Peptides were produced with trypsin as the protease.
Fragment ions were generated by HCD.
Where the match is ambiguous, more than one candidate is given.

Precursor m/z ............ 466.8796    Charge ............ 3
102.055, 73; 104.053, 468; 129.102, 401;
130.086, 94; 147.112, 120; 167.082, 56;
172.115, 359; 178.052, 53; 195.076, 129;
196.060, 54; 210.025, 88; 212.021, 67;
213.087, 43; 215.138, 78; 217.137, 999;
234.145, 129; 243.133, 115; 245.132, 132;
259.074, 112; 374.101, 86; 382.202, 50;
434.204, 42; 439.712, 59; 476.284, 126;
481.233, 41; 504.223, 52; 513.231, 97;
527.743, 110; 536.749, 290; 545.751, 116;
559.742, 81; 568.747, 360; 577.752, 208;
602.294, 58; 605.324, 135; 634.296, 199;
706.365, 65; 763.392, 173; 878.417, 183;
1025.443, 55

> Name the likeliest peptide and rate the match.
1) MIEM(ox)DGTENKSK (99%)

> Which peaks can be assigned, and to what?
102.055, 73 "imm. E"; 104.053, 468 "imm. M"; 129.102, 401 "y(1)-18";
130.086, 94 "y(1)-17"; 147.112, 120 "y(1)"; 167.082, 56 "unassigned";
172.115, 359 "unassigned"; 178.052, 53 "unassigned"; 195.076, 129 "unassigned";
196.060, 54 "unassigned"; 210.025, 88 "unassigned"; 212.021, 67 "unassigned";
213.087, 43 "unassigned"; 215.138, 78 "int IE-28"; 217.137, 999 "a(2)";
234.145, 129 "y(2)"; 243.133, 115 "int IE"; 245.132, 132 "b(2)";
259.074, 112 "unassigned"; 374.101, 86 "unassigned"; 382.202, 50 "y(7)^2";
434.204, 42 "unassigned"; 439.712, 59 "y(8)^2"; 476.284, 126 "y(4)";
481.233, 41 "y(9)-64^2"; 504.223, 52 "y(9)-18^2"; 513.231, 97 "y(9)^2";
527.743, 110 "unassigned"; 536.749, 290 "unassigned"; 545.751, 116 "y(10)-64^2";
559.742, 81 "unassigned"; 568.747, 360 "y(10)-18^2"; 577.752, 208 "y(10)^2";
602.294, 58 "y(11)-64^2"; 605.324, 135 "y(5)"; 634.296, 199 "y(11)^2";
706.365, 65 "y(6)"; 763.392, 173 "y(7)"; 878.417, 183 "y(8)";
1025.443, 55 "y(9)"

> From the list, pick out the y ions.
y1, y2, y4, y5, y6, y7, y8, y9, y10 and y11.

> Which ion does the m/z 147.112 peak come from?
For m/z 147.112, the assignment is y(1): the last residue (K), charge 1+.

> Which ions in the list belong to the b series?
b2.

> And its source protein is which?
Alpha-enolase (ENO1, P06733), residues 94 to 105.